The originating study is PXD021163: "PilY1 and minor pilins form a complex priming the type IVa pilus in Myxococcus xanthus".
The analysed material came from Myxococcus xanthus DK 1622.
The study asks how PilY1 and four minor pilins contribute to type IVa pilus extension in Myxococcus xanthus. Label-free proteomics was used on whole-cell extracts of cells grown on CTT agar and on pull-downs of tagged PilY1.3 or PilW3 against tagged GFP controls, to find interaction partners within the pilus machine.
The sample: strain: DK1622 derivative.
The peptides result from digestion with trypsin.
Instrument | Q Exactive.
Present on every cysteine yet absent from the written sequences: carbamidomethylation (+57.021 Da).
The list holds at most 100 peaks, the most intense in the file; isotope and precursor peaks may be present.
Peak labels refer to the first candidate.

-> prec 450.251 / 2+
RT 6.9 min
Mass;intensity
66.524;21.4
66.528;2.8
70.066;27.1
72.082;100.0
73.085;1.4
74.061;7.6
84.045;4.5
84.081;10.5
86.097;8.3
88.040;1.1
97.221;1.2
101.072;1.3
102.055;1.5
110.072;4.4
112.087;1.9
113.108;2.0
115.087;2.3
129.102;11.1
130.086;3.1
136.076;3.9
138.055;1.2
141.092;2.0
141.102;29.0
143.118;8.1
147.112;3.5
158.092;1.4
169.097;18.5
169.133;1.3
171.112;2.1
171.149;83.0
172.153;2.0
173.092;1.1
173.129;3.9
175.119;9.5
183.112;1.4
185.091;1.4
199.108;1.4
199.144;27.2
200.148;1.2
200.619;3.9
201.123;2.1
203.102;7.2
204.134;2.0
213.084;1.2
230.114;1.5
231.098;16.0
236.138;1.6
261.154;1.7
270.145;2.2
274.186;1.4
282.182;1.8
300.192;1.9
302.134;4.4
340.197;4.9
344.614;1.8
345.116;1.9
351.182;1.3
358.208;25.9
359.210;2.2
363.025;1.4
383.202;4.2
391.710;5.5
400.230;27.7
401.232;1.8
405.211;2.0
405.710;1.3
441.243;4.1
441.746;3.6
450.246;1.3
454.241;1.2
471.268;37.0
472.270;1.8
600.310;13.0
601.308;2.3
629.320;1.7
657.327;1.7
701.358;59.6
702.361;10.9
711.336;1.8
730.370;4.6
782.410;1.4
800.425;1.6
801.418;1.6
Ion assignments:
| m/z | ion |
|---|---|
| 175.12 | y1+ |
| 400.23 | y4+ |
| 200.62 | y4++ |
| 471.27 | y5+ |
| 236.14 | y5++ |
| 600.31 | y6+ |
| 701.36 | y7+ |
| 351.18 | y7++ |
| 800.43 | y8+ |
| 199.14 | b2+ |
| 300.19 | b3+ |
| 158.09 | y1-NH3+ |
| 383.20 | y4-NH3+ |
| 454.24 | y5-NH3+ |
| 782.41 | y8-H2O+ |
| 391.71 | y8-H2O++ |
| 282.18 | b3-H2O+ |
| 171.15 | a2+ |
| 441.24 | precursor-H2O++ |
| 141.10 | internal AP-CO |
| 169.10 | internal AP |
| 173.13 | internal VT-CO |
| 183.11 | internal VT-H2O |
| 201.12 | internal VT |
| 203.10 | internal TE-CO |
| 231.10 | internal TE |
| 302.13 | internal TEA |
| 70.07 | immonium P |
| 72.08 | immonium V |
| 74.06 | immonium T |
| 84.05 | immonium E-H2O |
| 102.06 | immonium E |
| 112.09 | immonium R-NH3 |
| 73.09 | immonium V iso1 |
| 172.15 | a2+ iso1 |
| 200.15 | b2+ iso1 |
| 401.23 | y4+ iso1 |
| 441.75 | precursor-H2O++ iso1 |
| 472.27 | y5+ iso1 |
| 601.31 | y6+ iso1 |
| 702.36 | y7+ iso1 |
Ranking:
  VVTEAPAGR - 0.99
Mods: none
Elemental formula: C38H66N12O13
Theoretical neutral mass: 898.4872 Da
Intensity explained: 77%
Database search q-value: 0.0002
Taxon: Myxococcus xanthus
Measured neutral mass: 898.487 Da
Residues the ladder does not order: P6-G8